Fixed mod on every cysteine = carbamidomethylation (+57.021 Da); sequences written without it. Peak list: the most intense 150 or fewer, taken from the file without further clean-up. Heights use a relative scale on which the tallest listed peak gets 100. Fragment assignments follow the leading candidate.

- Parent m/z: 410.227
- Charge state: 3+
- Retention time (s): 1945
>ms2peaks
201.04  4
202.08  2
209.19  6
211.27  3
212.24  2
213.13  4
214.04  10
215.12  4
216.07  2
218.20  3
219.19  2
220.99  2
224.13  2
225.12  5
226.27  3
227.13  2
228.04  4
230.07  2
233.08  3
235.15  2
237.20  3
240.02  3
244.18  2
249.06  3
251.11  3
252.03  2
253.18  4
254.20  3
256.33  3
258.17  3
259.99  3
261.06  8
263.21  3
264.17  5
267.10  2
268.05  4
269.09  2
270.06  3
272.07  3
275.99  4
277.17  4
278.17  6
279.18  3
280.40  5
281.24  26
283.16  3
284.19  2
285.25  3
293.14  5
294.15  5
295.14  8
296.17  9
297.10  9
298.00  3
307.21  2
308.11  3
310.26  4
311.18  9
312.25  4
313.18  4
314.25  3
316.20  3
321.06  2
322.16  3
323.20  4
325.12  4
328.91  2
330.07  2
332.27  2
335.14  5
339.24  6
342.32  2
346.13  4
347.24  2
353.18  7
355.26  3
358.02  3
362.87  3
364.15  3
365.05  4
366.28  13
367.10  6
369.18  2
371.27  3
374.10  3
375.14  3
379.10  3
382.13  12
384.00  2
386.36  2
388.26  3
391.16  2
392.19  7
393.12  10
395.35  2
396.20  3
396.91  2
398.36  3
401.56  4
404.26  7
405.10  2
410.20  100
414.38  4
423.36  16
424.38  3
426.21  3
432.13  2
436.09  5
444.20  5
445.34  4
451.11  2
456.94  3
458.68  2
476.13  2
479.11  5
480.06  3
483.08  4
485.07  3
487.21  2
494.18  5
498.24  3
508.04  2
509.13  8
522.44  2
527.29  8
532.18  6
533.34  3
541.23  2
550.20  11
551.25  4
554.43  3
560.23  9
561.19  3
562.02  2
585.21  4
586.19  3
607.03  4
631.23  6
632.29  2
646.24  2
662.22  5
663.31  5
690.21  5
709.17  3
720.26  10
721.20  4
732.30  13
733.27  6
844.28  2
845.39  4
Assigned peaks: 275.99 is y2 +EK, 560.23 is y4 +HF, 631.23 is y5 +A, 732.30 is y6 +T, 845.39 is y7 +L, 295.14 is b3-H2O, 214.04 is a2, 423.36 is y7^2 or y3, 561.19 is y4 isotope, 632.29 is y5 isotope, 733.27 is y6 isotope
Suggested sequence: QIAALTAHFEK
Probability correct: 99%
Intensity explained: 11%; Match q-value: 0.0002; From protein: Putative NAD(P)H nitroreductase YdgI (ydgI, P96707); Organism: Bacillus subtilis; Precursor neutral mass: 1227.659 Da; Order not fixed by the main ion series: Q1-A4, H8-F9, E10-K11

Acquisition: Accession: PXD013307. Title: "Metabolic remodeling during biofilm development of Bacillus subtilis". The analysed material came from Bacillus subtilis subsp. subtilis NCIB 3610 = ATCC 6051 = DSM 10. Conditions of this sample: strain: NCIB 3610; material: pellicle biofilm cells; time: 28 h. Enzymatic digestion was performed using trypsin. Dissociation method: HCD. Fragment masses are of low resolution, good to about 0.5 m/z.